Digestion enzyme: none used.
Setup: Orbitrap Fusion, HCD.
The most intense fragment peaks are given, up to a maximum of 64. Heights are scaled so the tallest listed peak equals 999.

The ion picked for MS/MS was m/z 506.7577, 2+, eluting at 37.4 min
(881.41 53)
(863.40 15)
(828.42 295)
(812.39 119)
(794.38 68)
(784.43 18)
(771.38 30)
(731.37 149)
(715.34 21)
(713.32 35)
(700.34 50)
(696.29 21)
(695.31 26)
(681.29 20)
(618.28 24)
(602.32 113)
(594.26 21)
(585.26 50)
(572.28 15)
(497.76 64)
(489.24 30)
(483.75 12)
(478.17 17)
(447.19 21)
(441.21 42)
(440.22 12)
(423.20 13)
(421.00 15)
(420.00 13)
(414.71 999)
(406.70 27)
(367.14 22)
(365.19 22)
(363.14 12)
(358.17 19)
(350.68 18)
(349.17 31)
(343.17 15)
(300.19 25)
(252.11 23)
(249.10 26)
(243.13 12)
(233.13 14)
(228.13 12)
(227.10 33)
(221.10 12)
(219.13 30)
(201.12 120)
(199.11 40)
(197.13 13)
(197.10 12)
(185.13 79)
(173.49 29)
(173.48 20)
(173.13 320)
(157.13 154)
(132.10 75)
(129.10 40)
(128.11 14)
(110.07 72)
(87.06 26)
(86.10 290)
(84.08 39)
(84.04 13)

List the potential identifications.
SLVQHNDSL (98%)

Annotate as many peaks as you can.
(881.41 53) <b8>
(863.40 15) <b8-18>
(828.42 295) <?>
(812.39 119) <y7>
(794.38 68) <b7>
(784.43 18) <?>
(771.38 30) <?>
(731.37 149) <?>
(715.34 21) <?>
(713.32 35) <y6>
(700.34 50) <?>
(696.29 21) <y6-17>
(695.31 26) <y6-18>
(681.29 20) <?>
(618.28 24) <?>
(602.32 113) <?>
(594.26 21) <?>
(585.26 50) <y5>
(572.28 15) <?>
(497.76 64) <?>
(489.24 30) <?>
(483.75 12) <?>
(478.17 17) <?>
(447.19 21) <?>
(441.21 42) <b8(2+)>
(440.22 12) <?>
(423.20 13) <?>
(421.00 15) <?>
(420.00 13) <?>
(414.71 999) <?>
(406.70 27) <y7(2+)>
(367.14 22) <internal HND>
(365.19 22) <internal VQH>
(363.14 12) <?>
(358.17 19) <?>
(350.68 18) <?>
(349.17 31) <?>
(343.17 15) <?>
(300.19 25) <b3>
(252.11 23) <?>
(249.10 26) <?>
(243.13 12) <?>
(233.13 14) <?>
(228.13 12) <?>
(227.10 33) <?>
(221.10 12) <?>
(219.13 30) <y2>
(201.12 120) <b2>
(199.11 40) <?>
(197.13 13) <?>
(197.10 12) <?>
(185.13 79) <?>
(173.49 29) <?>
(173.48 20) <?>
(173.13 320) <a2>
(157.13 154) <?>
(132.10 75) <y1>
(129.10 40) <?>
(128.11 14) <?>
(110.07 72) <H immonium>
(87.06 26) <N immonium>
(86.10 290) <L/I immonium>
(84.08 39) <?>
(84.04 13) <Q-17 immonium>

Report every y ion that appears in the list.
y1, y2, y5, y6 and y7.

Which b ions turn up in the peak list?
b2, b3, b7 and b8.

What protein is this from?
Phosphatidylinositol 3-kinase regulatory subunit gamma (PIK3R3, Q92569), residues 436 to 444 (other genes whose proteins hold it: 1).

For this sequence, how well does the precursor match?
The calculated m/z is 506.7565, so the error is +2.3 ppm.